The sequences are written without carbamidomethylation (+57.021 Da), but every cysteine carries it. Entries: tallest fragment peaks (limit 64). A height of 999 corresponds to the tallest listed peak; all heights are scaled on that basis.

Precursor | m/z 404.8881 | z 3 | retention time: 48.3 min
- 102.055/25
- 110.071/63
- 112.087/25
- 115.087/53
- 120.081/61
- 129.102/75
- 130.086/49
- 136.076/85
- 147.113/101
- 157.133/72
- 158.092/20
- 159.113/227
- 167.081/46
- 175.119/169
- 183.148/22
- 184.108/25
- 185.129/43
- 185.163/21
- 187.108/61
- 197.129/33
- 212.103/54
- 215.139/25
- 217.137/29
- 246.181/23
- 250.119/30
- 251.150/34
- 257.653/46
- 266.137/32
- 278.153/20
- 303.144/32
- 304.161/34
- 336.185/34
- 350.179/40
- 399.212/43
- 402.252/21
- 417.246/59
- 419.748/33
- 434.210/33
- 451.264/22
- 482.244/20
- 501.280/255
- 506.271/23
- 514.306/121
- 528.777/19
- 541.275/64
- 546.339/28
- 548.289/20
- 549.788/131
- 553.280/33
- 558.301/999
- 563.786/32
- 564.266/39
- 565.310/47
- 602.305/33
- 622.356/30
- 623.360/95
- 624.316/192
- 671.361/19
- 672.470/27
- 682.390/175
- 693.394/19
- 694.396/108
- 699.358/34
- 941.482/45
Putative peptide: PNYRPAPIER
Estimated confidence: firm
Lower-ranked matches: none close
PTMs: none; Calculated mass: 1211.6411 Da; Precursor error: +1.1 ppm; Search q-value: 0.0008; Residues whose order the peaks leave open: P5-A6
Annotation: [(102.06, "imm. E"), (112.09, "imm. R-NH3"), (136.08, "imm. Y"), (158.09, "y1-NH3"), (175.12, "y1"), (184.11, "a2"), (212.10, "b2"), (257.65, "y4++"), (266.14, "b4++"), (304.16, "y2"), (350.18, "b6++"), (399.21, "prec-NH3+++"), (417.25, "y3"), (419.75, "y7++"), (501.28, "y8++"), (549.79, "y9-NH3++"), (558.30, "y9++"), (671.36, "a6"), (682.39, "y6"), (699.36, "b6")]

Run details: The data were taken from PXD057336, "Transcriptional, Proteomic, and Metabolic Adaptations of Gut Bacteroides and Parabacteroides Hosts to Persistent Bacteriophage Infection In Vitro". The peptides result from digestion with trypsin. MS2 spectra: HCD, acquired on Orbitrap Exploris 480.